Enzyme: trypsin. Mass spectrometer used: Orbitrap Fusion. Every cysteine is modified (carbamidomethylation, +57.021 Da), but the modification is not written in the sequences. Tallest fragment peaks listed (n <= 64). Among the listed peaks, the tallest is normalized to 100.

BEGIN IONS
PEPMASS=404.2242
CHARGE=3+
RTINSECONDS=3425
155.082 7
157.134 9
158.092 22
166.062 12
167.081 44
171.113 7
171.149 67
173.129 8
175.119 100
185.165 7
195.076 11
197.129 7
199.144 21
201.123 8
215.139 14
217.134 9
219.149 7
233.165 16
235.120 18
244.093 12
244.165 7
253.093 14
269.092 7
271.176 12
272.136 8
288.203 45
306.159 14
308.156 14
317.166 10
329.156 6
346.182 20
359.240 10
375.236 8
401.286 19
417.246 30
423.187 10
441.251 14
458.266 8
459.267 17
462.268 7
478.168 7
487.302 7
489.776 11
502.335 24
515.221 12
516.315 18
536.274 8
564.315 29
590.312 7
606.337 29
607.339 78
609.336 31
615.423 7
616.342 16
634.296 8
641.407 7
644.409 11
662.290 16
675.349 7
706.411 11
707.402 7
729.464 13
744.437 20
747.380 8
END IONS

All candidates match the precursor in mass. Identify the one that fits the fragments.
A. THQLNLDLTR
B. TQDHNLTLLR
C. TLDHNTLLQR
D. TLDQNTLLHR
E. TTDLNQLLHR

It is B, TQDHNLTLLR. Tally of matched b and y ions: 1 for A, 6 for B, 4 for C, 3 for D and 1 for E.

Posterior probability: 99%
Peaks accounted for: 158.092 is y1-NH3, 175.119 is y1, 271.176 is y2-NH3, 288.203 is y2, 401.286 is y3, 502.335 is y4, 615.423 is y5, 729.464 is y6